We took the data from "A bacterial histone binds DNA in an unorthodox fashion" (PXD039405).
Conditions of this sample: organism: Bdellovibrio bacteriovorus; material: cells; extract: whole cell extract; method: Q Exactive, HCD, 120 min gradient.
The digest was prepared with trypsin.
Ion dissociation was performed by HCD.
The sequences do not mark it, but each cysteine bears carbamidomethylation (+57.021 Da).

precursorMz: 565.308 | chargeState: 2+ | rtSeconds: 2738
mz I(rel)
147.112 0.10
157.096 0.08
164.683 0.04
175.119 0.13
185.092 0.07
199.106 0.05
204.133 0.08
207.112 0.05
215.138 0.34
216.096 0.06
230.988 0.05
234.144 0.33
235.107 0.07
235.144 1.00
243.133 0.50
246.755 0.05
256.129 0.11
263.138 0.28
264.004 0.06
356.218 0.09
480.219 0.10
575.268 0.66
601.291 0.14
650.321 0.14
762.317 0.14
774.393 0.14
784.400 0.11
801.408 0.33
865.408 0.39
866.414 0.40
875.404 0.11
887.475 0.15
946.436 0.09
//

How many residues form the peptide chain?
Its length is 10 residues.

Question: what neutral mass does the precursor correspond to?
Applying (m/z − 1.00728) × 2 yields 1128.601 Da.

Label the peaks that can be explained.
{"y1": 147.112, "a2": 215.138, "y2": 234.144, "b2": 243.133, "b3": 356.218, "y5": 575.268, "y7": 774.393, "y8": 887.475}

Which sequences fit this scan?
LEIAKPEDSK [99%]

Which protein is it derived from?
Uncharacterized protein (B9G79_10865, A0A1Z3N9C4, Bdellovibrio bacteriovorus), residues 3 to 12.

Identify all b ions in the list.
b2 and b3.

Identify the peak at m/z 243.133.
The signal at m/z 243.133 corresponds to b2, namely the first 2 residues (LE), charge 1+.